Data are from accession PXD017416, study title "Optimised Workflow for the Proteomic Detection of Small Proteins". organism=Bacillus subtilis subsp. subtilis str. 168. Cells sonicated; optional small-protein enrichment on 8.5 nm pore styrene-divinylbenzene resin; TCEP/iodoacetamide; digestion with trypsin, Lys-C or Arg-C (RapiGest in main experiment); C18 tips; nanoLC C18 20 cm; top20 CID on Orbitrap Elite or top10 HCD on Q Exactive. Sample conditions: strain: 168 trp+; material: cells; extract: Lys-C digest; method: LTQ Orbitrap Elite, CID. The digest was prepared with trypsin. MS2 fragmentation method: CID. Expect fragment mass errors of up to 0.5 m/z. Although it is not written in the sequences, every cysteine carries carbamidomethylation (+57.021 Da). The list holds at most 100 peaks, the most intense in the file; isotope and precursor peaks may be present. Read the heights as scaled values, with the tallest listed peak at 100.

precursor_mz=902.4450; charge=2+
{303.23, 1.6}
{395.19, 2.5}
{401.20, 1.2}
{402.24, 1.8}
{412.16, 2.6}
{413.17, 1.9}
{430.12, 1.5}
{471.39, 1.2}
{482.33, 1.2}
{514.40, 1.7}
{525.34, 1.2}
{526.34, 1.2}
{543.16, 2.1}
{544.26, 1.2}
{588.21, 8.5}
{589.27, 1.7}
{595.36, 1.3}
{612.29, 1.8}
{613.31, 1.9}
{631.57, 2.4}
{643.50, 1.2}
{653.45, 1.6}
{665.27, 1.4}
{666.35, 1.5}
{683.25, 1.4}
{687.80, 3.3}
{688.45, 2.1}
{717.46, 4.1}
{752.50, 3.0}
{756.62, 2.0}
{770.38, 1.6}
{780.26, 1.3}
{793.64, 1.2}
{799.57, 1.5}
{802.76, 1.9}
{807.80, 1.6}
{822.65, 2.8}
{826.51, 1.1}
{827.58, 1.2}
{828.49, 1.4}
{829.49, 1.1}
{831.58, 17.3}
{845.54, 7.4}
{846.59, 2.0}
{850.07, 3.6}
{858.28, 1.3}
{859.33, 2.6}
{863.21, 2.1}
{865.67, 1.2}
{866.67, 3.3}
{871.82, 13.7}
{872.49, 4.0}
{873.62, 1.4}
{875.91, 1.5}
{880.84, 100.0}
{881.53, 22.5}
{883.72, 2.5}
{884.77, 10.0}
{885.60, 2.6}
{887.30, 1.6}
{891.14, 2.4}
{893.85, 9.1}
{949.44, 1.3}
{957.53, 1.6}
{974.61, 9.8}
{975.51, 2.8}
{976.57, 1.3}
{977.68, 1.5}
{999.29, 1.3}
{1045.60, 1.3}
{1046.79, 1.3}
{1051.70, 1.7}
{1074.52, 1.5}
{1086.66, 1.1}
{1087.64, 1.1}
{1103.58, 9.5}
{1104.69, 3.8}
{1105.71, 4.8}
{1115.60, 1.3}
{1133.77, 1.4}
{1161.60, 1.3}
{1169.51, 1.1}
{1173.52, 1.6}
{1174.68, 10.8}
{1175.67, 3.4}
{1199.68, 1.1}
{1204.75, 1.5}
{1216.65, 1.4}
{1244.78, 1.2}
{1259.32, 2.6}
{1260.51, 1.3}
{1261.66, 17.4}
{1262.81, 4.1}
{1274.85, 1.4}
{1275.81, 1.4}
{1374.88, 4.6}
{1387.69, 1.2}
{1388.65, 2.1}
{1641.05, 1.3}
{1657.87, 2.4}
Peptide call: (carb)-VGTELSAEEQEWVRK
Confidence: more likely than not, 80%
Peak identities: b4-H2O (412.16), y10^2 (631.57), y5 (717.46), y12^2 (752.50), y14-H2O^2 (822.65), y14^2 (831.58), y6 (845.54), y6 13C (846.59), y7 (974.61), y7 13C (975.51), y8 (1103.58), y8 13C (1104.69), y9 (1174.68), y9 13C (1175.67), y10 (1261.66), y10 13C (1262.81), y11 (1374.88), b14 (1657.87)